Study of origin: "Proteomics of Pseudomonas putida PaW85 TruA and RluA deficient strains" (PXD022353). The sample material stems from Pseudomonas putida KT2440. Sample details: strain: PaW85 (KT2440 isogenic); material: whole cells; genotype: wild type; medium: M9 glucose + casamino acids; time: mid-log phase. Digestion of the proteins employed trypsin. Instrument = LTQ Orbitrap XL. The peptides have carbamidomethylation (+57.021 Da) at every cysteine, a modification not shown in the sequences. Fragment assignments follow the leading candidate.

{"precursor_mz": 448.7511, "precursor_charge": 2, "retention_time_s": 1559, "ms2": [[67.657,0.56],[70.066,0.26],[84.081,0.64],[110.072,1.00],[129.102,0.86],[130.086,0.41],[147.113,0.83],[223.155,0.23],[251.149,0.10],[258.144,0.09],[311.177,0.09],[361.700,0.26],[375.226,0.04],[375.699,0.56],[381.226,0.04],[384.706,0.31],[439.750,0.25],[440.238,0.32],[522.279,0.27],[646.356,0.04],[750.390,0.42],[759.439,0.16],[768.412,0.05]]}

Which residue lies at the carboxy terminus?
Lysine (K).

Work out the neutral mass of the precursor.
By the relation M = (m/z − 1.00728) × 2, M is 895.488 Da.

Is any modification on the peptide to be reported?
No, none.

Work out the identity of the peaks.
84.081	imm. K-NH3
110.072	imm. H
129.102	y1-H2O
130.086	y1-NH3
147.113	y1
223.155	a2
251.149	b2
258.144	y2-H2O
311.177	b5^2+
375.226	y3
375.699	b6^2+
439.750	parent-H2O^2+
440.238	parent-NH3^2+
522.279	b4
646.356	y5
750.390	b6
759.439	y6

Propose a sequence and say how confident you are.
HIRDVEK
Conf.: 99%

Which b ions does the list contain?
b2, b4, b5 and b6.

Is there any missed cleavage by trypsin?
The number of missed sites is 1: after R3.